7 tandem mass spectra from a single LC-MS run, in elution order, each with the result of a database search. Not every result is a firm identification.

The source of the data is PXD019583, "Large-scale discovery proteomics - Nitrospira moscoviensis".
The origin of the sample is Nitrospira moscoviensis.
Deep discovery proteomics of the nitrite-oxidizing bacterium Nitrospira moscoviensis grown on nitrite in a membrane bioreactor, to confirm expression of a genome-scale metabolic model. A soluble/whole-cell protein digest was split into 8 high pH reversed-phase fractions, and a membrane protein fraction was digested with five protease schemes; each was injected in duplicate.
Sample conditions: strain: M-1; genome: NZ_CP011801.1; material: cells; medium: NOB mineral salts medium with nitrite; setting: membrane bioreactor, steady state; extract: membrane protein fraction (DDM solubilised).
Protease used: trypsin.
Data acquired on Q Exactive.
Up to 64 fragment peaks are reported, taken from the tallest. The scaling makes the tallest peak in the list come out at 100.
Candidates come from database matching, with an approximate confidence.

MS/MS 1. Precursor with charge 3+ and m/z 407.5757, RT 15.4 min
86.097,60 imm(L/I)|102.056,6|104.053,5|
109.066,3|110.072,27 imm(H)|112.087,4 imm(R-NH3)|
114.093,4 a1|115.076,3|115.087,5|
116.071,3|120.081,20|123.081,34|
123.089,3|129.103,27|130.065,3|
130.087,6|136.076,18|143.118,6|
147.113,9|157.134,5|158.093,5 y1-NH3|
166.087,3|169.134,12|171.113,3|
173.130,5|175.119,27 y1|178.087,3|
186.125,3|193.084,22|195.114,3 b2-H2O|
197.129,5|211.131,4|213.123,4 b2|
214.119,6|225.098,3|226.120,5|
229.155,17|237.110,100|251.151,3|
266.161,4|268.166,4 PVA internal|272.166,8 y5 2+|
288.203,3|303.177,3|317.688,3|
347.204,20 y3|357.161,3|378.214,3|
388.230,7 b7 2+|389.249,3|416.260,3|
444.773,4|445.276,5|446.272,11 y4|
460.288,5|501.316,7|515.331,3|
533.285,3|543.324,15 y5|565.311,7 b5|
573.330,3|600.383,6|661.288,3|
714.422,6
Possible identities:
1) (+27.99)-LASHKLPVATR, 90%
Calculated monoisotopic mass: 1219.7037 Da; Protein's organism: Nitrospira moscoviensis; Neutral mass: 1219.705 Da

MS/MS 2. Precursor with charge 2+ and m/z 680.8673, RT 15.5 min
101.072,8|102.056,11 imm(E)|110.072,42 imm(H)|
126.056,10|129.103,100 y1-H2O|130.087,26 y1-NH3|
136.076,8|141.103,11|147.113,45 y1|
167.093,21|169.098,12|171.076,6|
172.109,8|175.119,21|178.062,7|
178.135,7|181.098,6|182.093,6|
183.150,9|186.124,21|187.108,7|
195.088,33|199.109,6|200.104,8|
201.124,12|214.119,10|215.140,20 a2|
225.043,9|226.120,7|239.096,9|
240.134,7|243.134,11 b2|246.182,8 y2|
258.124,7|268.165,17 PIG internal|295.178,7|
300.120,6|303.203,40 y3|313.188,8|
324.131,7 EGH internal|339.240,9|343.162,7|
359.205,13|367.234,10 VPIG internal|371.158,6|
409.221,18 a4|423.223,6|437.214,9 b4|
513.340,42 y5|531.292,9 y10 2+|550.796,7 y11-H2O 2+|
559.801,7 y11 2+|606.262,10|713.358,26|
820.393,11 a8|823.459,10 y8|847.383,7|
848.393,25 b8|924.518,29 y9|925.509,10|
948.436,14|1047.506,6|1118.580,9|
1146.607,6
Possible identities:
1) IEGHTD(-18.01)NVPIGVK, 80%
2) IEGHT(-18.01)DNVPIGVK, 10%
Protein's organism: Nitrospira moscoviensis; Neutral mass: 1359.720 Da

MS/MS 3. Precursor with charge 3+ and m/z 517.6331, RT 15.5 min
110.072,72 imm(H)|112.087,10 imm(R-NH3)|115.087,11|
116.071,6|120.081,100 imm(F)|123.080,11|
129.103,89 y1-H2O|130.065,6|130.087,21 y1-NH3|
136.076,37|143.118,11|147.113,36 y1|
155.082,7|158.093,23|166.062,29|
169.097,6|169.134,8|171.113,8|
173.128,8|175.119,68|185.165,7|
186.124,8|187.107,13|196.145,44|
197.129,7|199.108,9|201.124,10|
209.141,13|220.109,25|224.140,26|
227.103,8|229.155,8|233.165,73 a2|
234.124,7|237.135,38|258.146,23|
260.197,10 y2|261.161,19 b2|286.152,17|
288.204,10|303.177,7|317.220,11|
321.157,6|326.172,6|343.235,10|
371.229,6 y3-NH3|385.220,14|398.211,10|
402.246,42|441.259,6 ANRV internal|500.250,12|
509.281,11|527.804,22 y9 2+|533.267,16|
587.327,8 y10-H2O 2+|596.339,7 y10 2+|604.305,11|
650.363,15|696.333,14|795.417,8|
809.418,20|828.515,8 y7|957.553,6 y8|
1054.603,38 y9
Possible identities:
1) FIVHPEANRVQIK, 99%
Calculated monoisotopic mass: 1549.8729 Da; Protein's organism: Nitrospira moscoviensis; Neutral mass: 1549.877 Da

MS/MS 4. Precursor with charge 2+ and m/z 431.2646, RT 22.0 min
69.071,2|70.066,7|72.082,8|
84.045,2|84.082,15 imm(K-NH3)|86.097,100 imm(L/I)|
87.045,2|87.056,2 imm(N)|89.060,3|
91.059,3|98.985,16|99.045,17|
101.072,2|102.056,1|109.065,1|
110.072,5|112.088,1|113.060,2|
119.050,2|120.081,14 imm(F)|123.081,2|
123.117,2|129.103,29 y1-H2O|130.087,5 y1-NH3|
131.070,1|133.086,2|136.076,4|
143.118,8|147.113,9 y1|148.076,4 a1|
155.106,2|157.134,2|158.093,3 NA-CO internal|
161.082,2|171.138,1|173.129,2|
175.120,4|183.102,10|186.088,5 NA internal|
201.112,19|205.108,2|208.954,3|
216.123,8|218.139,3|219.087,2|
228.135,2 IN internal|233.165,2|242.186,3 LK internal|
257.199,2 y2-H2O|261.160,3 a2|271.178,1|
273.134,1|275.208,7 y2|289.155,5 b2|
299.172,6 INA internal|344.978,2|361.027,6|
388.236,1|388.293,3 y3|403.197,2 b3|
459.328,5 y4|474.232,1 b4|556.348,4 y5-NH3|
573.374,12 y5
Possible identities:
1) (+27.99)-FINALKK, 85%
Calculated monoisotopic mass: 860.5120 Da; Protein's organism: Nitrospira moscoviensis; Neutral mass: 860.515 Da

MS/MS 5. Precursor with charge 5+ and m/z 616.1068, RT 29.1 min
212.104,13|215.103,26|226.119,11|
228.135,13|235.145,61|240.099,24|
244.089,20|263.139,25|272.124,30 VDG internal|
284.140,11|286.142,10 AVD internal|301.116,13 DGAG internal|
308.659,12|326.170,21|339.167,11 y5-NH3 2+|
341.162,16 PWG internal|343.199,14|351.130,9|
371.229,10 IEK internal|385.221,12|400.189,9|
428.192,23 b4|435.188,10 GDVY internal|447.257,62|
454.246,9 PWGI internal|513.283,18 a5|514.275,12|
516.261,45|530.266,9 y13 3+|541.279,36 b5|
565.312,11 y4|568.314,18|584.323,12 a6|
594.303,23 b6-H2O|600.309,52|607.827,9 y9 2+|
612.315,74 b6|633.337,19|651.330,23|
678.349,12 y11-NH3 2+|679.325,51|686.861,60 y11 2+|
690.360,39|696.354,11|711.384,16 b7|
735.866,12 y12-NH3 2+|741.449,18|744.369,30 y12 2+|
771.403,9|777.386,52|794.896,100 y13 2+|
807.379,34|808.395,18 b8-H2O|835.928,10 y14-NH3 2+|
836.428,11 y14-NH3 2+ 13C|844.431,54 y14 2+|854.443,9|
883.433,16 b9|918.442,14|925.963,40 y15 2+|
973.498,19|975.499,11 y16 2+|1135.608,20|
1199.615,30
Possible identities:
1) SPWGIAVDGAGDVYVTDTGNHRIEKFDR isolated at M+1, 90%
Calculated monoisotopic mass: 3074.4846 Da; Protein's organism: Nitrospira moscoviensis; Neutral mass: 3075.498 Da (M+1 peak)

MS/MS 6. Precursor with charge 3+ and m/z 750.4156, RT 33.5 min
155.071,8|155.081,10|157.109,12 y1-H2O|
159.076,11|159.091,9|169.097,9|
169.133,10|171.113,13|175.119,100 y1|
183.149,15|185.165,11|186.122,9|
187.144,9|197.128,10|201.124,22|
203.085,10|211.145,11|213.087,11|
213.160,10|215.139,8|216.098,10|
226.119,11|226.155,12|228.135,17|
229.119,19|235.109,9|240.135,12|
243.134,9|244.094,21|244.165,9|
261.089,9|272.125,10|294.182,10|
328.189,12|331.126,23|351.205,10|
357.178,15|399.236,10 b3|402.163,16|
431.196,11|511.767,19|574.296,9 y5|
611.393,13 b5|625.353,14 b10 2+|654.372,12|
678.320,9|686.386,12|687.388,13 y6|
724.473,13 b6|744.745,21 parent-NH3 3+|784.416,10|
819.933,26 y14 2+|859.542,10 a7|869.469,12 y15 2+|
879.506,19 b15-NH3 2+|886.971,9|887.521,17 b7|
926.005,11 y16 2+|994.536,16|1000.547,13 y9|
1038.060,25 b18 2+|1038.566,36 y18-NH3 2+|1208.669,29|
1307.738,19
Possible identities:
1) RIEIVLYPKDLAEIVNADR and a sodium ion in place of a proton (+21.982 Da), position not fixed by the fragments, 90%
Protein's organism: Nitrospira moscoviensis; Neutral mass: 2248.225 Da

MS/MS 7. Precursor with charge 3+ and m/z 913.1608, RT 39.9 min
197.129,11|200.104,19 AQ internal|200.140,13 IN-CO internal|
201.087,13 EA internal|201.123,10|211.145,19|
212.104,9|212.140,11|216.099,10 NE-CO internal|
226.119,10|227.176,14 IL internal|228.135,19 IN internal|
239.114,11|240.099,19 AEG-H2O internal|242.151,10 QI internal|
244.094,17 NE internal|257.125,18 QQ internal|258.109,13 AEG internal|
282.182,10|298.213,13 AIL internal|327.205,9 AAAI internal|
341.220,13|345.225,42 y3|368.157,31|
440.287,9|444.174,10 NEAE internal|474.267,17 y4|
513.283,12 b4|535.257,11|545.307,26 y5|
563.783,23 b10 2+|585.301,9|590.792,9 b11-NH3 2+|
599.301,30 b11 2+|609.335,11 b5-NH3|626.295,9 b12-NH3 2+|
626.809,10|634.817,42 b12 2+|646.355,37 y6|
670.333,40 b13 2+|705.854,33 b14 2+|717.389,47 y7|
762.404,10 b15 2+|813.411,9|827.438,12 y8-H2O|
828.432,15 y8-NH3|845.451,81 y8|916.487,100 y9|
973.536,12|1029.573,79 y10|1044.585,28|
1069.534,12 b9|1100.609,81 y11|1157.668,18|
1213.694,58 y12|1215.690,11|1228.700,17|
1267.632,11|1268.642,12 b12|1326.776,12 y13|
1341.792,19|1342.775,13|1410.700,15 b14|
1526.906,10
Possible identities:
1) KQQQINEAEGAAAAILAIAQATAEGLR isolated at M+1, 99%
Calculated monoisotopic mass: 2735.4566 Da; Protein's organism: Nitrospira moscoviensis; Neutral mass: 2736.461 Da (M+1 peak)